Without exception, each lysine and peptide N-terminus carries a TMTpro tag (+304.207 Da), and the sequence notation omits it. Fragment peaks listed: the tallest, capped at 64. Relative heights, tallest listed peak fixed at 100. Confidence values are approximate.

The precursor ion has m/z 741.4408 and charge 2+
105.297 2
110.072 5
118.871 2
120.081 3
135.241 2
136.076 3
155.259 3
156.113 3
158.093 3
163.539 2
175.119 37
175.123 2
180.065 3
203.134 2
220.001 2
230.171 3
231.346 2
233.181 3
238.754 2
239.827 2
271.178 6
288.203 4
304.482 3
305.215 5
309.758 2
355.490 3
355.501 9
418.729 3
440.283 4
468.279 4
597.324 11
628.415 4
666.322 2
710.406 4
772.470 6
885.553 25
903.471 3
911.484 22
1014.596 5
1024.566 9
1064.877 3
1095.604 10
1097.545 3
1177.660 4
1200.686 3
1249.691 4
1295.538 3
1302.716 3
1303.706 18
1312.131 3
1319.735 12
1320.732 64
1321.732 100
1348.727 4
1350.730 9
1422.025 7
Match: YELGSGLAVLR
Conf.: 99%
Calculated mass: 1480.8574 Da
Share of listed intensity explained: 34%
Bonds covered: 9 of 10
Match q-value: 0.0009
Taxon: Mus musculus
Fragment annotation:
  175.119 y1
  288.203 y2
  628.415 y6
  772.470 y8
  885.553 y9
  1014.596 y10
  468.279 b1
  597.324 b2
  710.406 b3
  911.484 b6
  1024.566 b7
  1095.604 b8
  158.093 y1-NH3
  271.178 y2-NH3
  440.283 a1
  136.076 imm Y
  305.215 whole tag

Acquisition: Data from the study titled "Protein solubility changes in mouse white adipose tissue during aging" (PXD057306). The sample was obtained from Mus musculus. Experimental condition: run type: fraction series; material: white adipose tissue; fraction: basic pH reverse phase fraction 40. The protein sample was treated with trypsin for digestion. Instrument = Q Exactive HF; fragmentation = HCD.